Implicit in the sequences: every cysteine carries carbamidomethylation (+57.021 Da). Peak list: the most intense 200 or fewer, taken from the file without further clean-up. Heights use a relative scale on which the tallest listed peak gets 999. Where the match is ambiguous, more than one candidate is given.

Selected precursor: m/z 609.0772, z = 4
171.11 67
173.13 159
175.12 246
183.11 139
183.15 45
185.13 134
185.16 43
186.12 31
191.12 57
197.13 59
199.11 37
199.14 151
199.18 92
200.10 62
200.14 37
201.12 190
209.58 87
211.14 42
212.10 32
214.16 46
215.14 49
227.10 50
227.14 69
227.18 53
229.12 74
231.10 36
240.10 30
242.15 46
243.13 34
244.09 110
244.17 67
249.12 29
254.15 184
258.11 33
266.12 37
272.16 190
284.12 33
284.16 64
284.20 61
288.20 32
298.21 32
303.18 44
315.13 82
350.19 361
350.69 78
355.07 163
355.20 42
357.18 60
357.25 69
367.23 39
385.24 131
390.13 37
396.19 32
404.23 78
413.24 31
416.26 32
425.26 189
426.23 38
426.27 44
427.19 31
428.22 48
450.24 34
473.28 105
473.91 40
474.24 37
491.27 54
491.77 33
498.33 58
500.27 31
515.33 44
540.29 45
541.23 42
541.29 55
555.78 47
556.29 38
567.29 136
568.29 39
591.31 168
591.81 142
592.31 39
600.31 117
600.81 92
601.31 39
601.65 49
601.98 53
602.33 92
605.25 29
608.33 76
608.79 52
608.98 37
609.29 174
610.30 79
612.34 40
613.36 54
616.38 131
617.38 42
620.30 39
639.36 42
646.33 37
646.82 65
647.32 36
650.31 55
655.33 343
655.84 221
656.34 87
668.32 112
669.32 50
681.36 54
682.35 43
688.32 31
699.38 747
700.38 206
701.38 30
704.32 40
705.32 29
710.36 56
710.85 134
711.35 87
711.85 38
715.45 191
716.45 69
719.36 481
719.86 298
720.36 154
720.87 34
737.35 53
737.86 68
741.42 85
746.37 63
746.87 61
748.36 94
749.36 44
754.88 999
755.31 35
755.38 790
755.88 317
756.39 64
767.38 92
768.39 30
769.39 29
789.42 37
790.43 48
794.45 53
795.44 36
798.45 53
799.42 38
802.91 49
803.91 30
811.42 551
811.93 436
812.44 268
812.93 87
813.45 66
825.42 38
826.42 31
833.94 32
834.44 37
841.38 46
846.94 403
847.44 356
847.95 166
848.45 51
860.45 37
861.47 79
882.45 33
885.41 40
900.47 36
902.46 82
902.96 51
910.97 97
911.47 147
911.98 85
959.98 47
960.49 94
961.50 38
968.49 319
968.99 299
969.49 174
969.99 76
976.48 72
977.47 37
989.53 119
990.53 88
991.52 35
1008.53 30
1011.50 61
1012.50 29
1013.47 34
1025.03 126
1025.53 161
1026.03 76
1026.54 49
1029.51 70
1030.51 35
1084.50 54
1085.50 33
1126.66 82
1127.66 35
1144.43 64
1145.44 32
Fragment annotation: 754.88 is y13²⁺, 755.38 is y13²⁺ M+1, 811.42 is y14²⁺, 719.36 is y12²⁺, 811.93 is y14²⁺ M+1, 846.94 is y15²⁺, 847.44 is y15²⁺ M+1, 655.33 is y11²⁺, 968.49 is y17²⁺, 755.88 is y13²⁺ M+2, 968.99 is y17²⁺ M+1, 719.86 is y12²⁺ M+1, 175.12 is y1, 655.84 is y11²⁺ M+1, 272.16 is b3, 201.12 is b2, 425.26 is y3, 254.15 is b3-H2O, 969.49 is y17²⁺ M+2, 591.31 is y10²⁺, 847.95 is y15²⁺ M+2, 1025.53 is y18²⁺ M+1, 173.13 is a2, 720.36 is y12²⁺ M+2, 911.47 is y16²⁺ M+1, 591.81 is y10²⁺ M+1, 183.11 is b2-H2O, 185.13 is internal AL, 710.85 is y12-NH3²⁺, 385.24 is b4, 1025.03 is y18²⁺, 244.09 is internal DQ, 910.97 is y16²⁺, 960.49 is y17-NH3²⁺ M+1, 199.18 is internal LL-CO, 711.35 is y12-NH3²⁺ M+1, 656.34 is y11²⁺ M+2, 741.42 is b7, 911.98 is y16²⁺ M+2, 315.13 is internal DQA, 902.46 is y16-NH3²⁺, 1026.03 is y18²⁺ M+2, 969.99 is y17²⁺ M+3, 229.12 is internal LD, 357.25 is a4, 244.17 is a3, 646.82 is y11-NH3²⁺, 756.39 is y13²⁺ M+3, 746.37 is y13-NH3²⁺, 200.10 is internal QA, 746.87 is y13-NH3²⁺ M+1, 357.18 is internal LDQ, 498.33 is b5, 710.36 is y12-H2O²⁺, 491.27 is y8²⁺, 613.36 is b6, 227.18 is internal LL, 902.96 is y16-NH3²⁺ M+1, 848.45 is y15²⁺ M+3, 1026.54 is y18²⁺ M+3, 802.91 is y14-NH3²⁺, 428.22 is internal LDQA, 959.98 is y17-NH3²⁺, 555.78 is y9²⁺, 540.29 is y4, 426.27 is y3 M+1, 639.36 is y5, 367.23 is b4-H2O, 592.31 is y10²⁺ M+2, 711.85 is y12-NH3²⁺ M+2, 556.29 is y9²⁺ M+1, 825.42 is y7, 646.33 is y11-H2O²⁺, 647.32 is y11-NH3²⁺ M+1, 720.87 is y12²⁺ M+3, 491.77 is y8²⁺ M+1, 298.21 is internal ALL, 826.42 is y7 M+1, 413.24 is internal ALLD
Leading candidate: LSALLDQALAQQAERGEVDLHR - 0.99
Modifications: none | Monoisotopic mass: 2432.2772 Da | Error: +1.0 ppm | Explained intensity: 59% | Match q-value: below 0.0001 | From protein: tRNA 2-selenouridine synthase (selU, Q0KEU1) | Location: 299-320 | Taxon: Cupriavidus necator | Precursor neutral mass: 2432.280 Da | Residues whose order the peaks leave open: L1-S2, G16-E17, L20-H21
Looks chimeric with: VALLETGDTEVPEVQAR/3 at m/z 609.65, with 171.11 is b2, 284.20 is b3, 473.28 is y4, 602.33 is y5, 699.38 is y6, 798.45 is y7, 799.42 is b8, 900.47 is b9, 1029.51 is b10

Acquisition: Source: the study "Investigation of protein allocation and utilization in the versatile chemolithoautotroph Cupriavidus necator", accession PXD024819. Species of origin: Cupriavidus necator H16. The sample: strain: H16 (DSM 428); genome: GCA_000009285.2; material: whole cells; setting: chemostat steady state; medium: minimal medium, ammonium limitation (fructose carbon source); dilution rate: 0.20 per hour. The enzyme used for digestion was trypsin. Data were collected with HCD fragmentation on Q Exactive HF.